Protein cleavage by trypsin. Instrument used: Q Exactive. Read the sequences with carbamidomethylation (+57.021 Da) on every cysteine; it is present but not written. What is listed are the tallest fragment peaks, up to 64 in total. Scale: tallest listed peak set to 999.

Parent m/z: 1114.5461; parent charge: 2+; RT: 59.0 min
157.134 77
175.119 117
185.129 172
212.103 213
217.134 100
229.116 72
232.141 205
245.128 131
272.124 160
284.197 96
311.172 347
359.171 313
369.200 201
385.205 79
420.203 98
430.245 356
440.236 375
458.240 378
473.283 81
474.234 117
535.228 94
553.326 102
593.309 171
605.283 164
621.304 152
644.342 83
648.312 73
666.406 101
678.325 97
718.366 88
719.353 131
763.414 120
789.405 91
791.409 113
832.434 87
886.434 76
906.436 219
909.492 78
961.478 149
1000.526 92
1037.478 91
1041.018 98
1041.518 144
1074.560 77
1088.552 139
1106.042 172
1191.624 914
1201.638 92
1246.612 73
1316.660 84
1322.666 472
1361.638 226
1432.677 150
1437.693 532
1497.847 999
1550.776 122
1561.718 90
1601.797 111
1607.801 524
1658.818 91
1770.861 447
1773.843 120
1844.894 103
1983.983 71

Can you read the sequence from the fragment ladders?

Precursor m/z = 1114.5461, charge = 2+, neutral mass = 2227.078 Da.

We read the y series from the C-terminus, starting from water plus a proton (19.018):
y1 175.119: +156.101 = R
y2 232.141: +57.022 = G
y3 369.200: +137.059 = H
y4 440.236: +71.036 = A
y5 553.326: +113.090 = L/I
y6 666.406: +113.080 = L/I
y8 909.492: +243.086 = a gap that may be D + Q, or E + N, or G + W (this step gives no order)
y? 1191.624: +282.132 = residues not identified by this step
y? 1322.666: +131.042 = M
y? 1437.693: +115.027 = D
y? 1550.776: +113.083 = L/I
y? 1607.801: +57.025 = G
y? 1770.861: +163.060 = Y
y? 1983.983: +213.122 = a gap that may be G + R, or N + V (this step gives no order)
Gap between the last y ion and the whole peptide (MH+): 244.10 = a gap that may be F + P, or M(+15.99) + P (this step gives no order)

The b series is read from the N-terminus and starts from a proton (1.007):
b2 245.128: +244.121 = a gap that may be F + P, or L/I + M (this step gives no order)
b3 359.171: +114.043 = N
b4 458.240: +99.069 = V
b5 621.304: +163.064 = Y
b6 678.325: +57.021 = G
b7 791.409: +113.084 = L/I
b8 906.436: +115.027 = D
b9 1037.478: +131.042 = M

Putting the steps together: (244.121 Da)NVYGLDM(282.132 Da)(243.086 Da)LLAHGR. This is not a full sequence. Read L as L or I.

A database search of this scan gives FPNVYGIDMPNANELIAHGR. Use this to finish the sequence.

The gap of 244.121 is FP, calculated 244.121.
The gap of 282.132 is PNA, calculated 282.133.
The gap of 243.086 is NE, calculated 243.086.
Calculated mass 2227.084 Da; observed 2227.078 Da.

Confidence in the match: firm
Peak annotations: int IA-28 157.134, y1 175.119, int IA 185.129, int PN 212.103, a2 217.134, int ID 229.116, y2 232.141, b2 245.128, int PNV 311.172, b3 359.171, y3 369.200, a4 430.245, y4 440.236, b4 458.240, int PNVY 474.234, y5 553.326, a5 593.309, b5 621.304, int PNVYGI 644.342, y6 666.406, b6 678.325, y13^2 719.353, a7 763.414, b7 791.409, b8 906.436, y8 909.492, b9 1037.478, y19^2 1041.018, y19^2 M+1 1041.518, precursor-17^2 1106.042, y11 1191.624, y12 1322.666, y13 1437.693, y14 1550.776, y15 1607.801, y16 1770.861, y18 1983.983
Likely interfering peptide: GDVLADGPSTDLGELALGQNMR (2+), giving b3 272.124, b4 385.205, y3 420.203, y5 605.283, y6 718.366, y7 789.405, y10 1088.552, y11 1201.638, y12 1316.660, y15 1601.797, y16 1658.818, y17 1773.843, y18 1844.894